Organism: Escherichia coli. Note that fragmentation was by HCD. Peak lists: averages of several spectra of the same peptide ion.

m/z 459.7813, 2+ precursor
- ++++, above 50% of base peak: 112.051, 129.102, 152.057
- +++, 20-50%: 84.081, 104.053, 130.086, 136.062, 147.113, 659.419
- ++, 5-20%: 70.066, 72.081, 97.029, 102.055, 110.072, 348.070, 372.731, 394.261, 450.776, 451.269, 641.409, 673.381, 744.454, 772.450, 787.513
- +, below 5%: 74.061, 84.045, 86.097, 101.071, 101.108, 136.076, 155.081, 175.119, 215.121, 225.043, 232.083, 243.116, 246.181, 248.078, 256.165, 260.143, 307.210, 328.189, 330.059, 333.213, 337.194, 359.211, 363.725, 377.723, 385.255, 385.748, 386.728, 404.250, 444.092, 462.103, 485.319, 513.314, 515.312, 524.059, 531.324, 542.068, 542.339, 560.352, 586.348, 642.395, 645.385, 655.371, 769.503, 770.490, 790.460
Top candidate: MKVRASVK, probability 0.99
Modified residues: none
Molecular formula: C39H75N13O10S
Theoretical neutral mass: 917.5481 Da
Matched intensity: 63%
Bonds covered: 7 of 7
Protein match: Large ribosomal subunit protein bL36A (rpmJ, P0A7Q6)
Position in protein: 1-8
Fragment annotation: 72.081 -> imm. V; 84.081 -> imm. K-NH3; 101.108 -> imm. K; 104.053 -> imm. M; 129.102 -> y1-H2O+; 130.086 -> y1-NH3+; 147.113 -> y1+; 243.116 -> b2-NH3+; 246.181 -> y2+; 260.143 -> b2+; 328.189 -> b6-H2O++; 333.213 -> y3+; 337.194 -> b6++; 359.211 -> b3+; 377.723 -> b7-H2O++; 385.255 -> y7-H2O++; 385.748 -> y7-NH3++; 386.728 -> b7++; 394.261 -> y7++; 404.250 -> y4+; 450.776 -> prec-H2O++; 451.269 -> prec-NH3++; 515.312 -> b4+; 542.339 -> y5-H2O+; 560.352 -> y5+; 586.348 -> b5+; 641.409 -> y6-H2O+; 642.395 -> y6-NH3+; 645.385 -> a6+; 655.371 -> b6-H2O+; 659.419 -> y6+; 673.381 -> b6+; 744.454 -> a7+; 769.503 -> y7-H2O+; 770.490 -> y7-NH3+; 772.450 -> b7+; 787.513 -> y7+